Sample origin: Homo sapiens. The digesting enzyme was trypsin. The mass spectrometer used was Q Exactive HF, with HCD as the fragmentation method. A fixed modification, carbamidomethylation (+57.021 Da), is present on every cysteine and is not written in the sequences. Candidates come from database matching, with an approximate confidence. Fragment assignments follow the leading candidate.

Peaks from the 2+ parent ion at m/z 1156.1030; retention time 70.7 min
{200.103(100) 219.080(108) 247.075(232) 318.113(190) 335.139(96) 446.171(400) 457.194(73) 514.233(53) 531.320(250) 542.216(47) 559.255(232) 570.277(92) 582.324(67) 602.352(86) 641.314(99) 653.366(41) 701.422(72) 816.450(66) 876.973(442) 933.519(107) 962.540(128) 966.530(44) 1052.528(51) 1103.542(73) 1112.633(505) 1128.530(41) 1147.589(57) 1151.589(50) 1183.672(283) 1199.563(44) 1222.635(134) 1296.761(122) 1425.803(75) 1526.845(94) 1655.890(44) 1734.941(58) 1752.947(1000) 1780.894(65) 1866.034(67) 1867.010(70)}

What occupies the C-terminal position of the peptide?
K, lysine.

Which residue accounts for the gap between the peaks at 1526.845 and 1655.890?
gap=129.045; residue=glutamate (E); residue mass=129.043

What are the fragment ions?
mz,ion
531.320,y5
602.352,y6 +A
701.422,y7 +V
816.450,y8 +D
1112.633,y11 +PAK
1183.672,y12 +A
1296.761,y13 +I
1425.803,y14 +E
1526.845,y15 +T
1655.890,y16 +E
1752.947,y17 +P
876.973,y17^2
1866.034,y18 +L
933.519,y18^2
247.075,b2 +DM
318.113,b3 +A
446.171,b4 +Q
559.255,b5 +L
1128.530,b10
1199.563,b11 +A
1780.894,b17
1734.941,y17-18
219.080,a2
1147.589,parent-17^2
200.103,int. AQ
457.194,int. PETE
570.277,int. PETEI
582.324,int. PAKDVA
641.314,int. PETEIA

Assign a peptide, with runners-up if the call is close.
DMAQLPETEIAPAKDVAPSTVK (almost certain)

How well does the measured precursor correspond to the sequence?
Referenced to the computed m/z of 1156.0961, the error is +5.9 ppm.

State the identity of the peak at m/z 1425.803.
m/z 1425.803 is assigned as y14, that is, the last 14 residues (EIAPAKDVAPSTVK), charge 1+.